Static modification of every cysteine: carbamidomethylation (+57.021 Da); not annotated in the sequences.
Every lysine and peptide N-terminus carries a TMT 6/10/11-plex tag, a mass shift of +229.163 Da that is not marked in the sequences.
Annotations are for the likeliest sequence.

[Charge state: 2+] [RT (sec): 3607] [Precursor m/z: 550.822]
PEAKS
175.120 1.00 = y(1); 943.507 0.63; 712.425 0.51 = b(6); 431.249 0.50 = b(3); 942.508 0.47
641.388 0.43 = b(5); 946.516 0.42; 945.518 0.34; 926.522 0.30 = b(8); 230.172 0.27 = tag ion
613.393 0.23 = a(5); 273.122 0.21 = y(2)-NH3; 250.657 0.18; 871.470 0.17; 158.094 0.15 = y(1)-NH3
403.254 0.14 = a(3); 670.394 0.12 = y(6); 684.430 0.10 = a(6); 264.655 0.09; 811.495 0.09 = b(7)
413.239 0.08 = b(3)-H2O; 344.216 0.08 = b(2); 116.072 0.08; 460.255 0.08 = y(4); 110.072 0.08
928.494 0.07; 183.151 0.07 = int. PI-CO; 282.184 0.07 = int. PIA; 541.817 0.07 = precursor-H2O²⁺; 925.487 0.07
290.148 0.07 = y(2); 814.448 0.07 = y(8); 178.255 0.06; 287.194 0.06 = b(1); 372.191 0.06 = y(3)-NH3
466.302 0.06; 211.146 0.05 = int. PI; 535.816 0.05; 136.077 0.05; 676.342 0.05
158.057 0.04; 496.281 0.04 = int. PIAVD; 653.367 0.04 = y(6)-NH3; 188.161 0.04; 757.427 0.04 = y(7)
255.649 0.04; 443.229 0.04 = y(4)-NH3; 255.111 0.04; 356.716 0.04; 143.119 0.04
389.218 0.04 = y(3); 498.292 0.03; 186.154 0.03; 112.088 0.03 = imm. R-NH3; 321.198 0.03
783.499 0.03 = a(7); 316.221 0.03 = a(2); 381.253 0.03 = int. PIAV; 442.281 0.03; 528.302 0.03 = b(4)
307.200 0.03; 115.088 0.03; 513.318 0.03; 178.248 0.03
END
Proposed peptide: GGSPIAVDR, probability 0.99
Cleavages seen: 8 of 8
Protein: ATP-dependent 6-phosphofructokinase (pfkA, B8FUE2)
Residues: 301-309
Neutral mass: 1099.629 Da
Residues the ladder does not order: none

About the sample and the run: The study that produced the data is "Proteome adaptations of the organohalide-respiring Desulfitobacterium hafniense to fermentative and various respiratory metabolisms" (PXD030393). The analysed material came from Desulfitobacterium hafniense DCB-2. The sample: strain: DCB-2; material: cells; extract: OFF-Gel peptide fraction; fraction: 04. Peptides were generated by digestion with trypsin. Acquisition details: instrument Orbitrap Fusion Lumos, fragmentation HCD.